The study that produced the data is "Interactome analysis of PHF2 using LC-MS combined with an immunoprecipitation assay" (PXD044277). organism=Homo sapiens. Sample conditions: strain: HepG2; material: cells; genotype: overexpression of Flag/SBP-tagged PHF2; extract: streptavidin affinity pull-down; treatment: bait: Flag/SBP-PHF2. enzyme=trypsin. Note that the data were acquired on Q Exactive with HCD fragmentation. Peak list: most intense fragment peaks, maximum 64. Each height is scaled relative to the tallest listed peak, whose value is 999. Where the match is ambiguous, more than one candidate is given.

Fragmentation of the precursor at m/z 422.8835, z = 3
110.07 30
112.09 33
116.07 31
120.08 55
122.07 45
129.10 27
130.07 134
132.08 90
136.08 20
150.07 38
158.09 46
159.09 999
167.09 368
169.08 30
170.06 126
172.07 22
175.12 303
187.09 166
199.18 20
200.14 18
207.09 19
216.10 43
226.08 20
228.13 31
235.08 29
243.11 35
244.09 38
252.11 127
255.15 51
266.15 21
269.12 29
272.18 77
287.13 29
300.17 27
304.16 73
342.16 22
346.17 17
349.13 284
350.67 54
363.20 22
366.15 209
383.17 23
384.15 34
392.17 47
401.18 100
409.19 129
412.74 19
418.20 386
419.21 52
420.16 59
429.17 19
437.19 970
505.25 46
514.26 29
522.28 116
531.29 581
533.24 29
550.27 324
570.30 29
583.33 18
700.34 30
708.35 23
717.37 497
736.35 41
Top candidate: [Carbamidomethyl]-HGNALWLNER 0.40; alternatively H[Carbamidomethyl]GNALWLNER 0.30
Neutral mass: 1265.629 Da
Ions assigned (first sequence): H immonium at 110.07, R-NH3 immonium at 112.09, y(1)-NH3 at 158.09, W immonium at 159.09, a(1) at 167.09, internal-GN at 172.07, y(1) at 175.12, internal-LN-CO at 200.14, internal-NE-CO at 216.10, internal-NE-H2O at 226.08, internal-LN at 228.13, internal-GNA at 243.11, internal-NE at 244.09, b(2) at 252.11, y(4)^2 at 266.15, internal-LW-CO at 272.18, y(2)-NH3 at 287.13, internal-LW at 300.17, y(2) at 304.16, b(3)-NH3 at 349.13, y(5)-NH3^2 at 350.67, b(3) at 366.15, y(3)-NH3 at 401.18, a(4) at 409.19, y(3) at 418.20, b(4)-NH3 at 420.16, b(4) at 437.19, y(4)-NH3 at 514.26, a(5) at 522.28, y(4) at 531.29, b(5)-NH3 at 533.24, b(5) at 550.27, y(5)-NH3 at 700.34, a(6) at 708.35, y(5) at 717.37, b(6) at 736.35